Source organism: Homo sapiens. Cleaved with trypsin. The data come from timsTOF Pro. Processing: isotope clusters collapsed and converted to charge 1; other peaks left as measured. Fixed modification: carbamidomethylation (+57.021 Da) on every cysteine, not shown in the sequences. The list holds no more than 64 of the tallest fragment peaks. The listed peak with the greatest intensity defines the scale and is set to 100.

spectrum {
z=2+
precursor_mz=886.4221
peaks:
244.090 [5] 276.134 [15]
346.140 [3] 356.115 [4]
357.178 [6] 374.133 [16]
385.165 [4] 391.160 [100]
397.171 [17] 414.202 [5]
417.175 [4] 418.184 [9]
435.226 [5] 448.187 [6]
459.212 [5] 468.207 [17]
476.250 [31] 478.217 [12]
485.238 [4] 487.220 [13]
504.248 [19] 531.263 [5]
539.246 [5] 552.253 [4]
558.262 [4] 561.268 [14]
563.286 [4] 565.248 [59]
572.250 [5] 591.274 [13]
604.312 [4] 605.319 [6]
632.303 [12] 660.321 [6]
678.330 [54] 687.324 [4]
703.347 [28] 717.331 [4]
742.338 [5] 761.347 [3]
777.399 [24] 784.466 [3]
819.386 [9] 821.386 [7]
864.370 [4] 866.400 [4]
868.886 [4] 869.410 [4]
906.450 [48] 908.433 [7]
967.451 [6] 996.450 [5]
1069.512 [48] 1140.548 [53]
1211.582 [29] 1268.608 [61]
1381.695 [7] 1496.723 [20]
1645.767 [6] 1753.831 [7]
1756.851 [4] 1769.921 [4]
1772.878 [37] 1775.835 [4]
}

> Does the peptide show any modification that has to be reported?
No, none.

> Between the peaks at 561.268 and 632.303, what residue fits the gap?
Subtraction gives 71.035, which matches the residue mass of alanine (A) (71.037).

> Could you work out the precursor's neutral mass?
By the relation M = (m/z − 1.00728) × 2, M is 1770.830 Da.

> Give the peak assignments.
478.22 is y4, 565.25 is y5 +S, 678.33 is y6 +L, 777.40 is y7 +V, 906.45 is y8 +E, 1069.51 is y9 +Y, 1140.55 is y10 +A, 1211.58 is y11 +A, 1268.61 is y12 +G, 1381.70 is y13 +L, 1496.72 is y14 +D, 276.13 is b2 +FQ, 391.16 is b3 +D, 504.25 is b4 +L, 561.27 is b5 +G, 632.30 is b6 +A, 703.35 is b7 +A, 866.40 is b8 +Y, 660.32 is y6-H2O, 374.13 is b3-NH3, 487.22 is b4-NH3, 476.25 is a4, 604.31 is a6, 357.18 is QDL internal, 414.20 is QDLG internal

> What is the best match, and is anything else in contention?
1) FQDLGAAYEVLSDSEK | 99%